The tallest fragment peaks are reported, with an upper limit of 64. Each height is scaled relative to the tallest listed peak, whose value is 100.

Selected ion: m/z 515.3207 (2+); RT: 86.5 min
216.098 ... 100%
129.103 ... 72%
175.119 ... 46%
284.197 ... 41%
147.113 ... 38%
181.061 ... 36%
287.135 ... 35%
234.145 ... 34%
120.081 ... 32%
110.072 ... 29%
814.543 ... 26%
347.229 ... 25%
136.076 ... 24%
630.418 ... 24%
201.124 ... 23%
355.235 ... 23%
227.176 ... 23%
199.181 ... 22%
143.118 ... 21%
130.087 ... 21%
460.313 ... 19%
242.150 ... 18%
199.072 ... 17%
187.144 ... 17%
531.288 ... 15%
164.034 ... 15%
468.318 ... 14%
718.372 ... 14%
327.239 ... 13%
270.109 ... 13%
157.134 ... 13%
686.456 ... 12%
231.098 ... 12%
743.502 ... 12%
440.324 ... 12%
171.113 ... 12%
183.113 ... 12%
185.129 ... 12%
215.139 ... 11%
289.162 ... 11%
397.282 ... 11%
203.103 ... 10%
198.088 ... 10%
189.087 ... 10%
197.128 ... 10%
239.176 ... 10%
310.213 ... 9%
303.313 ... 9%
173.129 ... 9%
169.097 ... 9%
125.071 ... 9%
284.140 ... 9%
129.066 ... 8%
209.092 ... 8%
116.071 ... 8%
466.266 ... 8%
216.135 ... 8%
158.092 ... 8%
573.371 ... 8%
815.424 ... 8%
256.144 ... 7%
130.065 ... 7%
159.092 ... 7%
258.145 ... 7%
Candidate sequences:
- SQALGILLSK 99%
Mods: none
Elemental formula: C46H84N12O14
Theoretical neutral mass: 1028.6230 Da
Error: +3.7 ppm
Bond coverage: 7 of 9
Source protein: Coiled-coil domain-containing protein 141 (Ccdc141, E9Q8Q6)
Organism: Mus musculus
Neutral mass: 1028.627 Da
Fragment matches:
m/z 216.10: b2
m/z 129.10: y1-H2O
m/z 284.20: int(LGI)
m/z 147.11: y1
m/z 287.14: b3
m/z 234.15: y2
m/z 814.54: y8
m/z 347.23: y3
m/z 630.42: y6
m/z 355.24: int(ALGI)
m/z 130.09: y1-NH3
m/z 460.31: y4
m/z 242.15: int(ALG)
m/z 199.07: b2-NH3
m/z 270.11: b3-NH3
m/z 743.50: y7
m/z 397.28: int(LGIL)
m/z 198.09: b2-H2O
m/z 216.14: y2-H2O

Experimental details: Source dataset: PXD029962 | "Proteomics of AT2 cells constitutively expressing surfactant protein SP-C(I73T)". Sampled organism(s): Mus musculus. Experimental condition: strain: C57BL/6J; material: isolated lung alveolar type 2 cells; genotype: Sftpc I73T knock-in with Emc3 deletion in AT2 cells (I73T/CreERT;Emc3 flox/flox). Proteins were subjected to digestion with trypsin. Spectra from Q Exactive HF, fragmentation method HCD.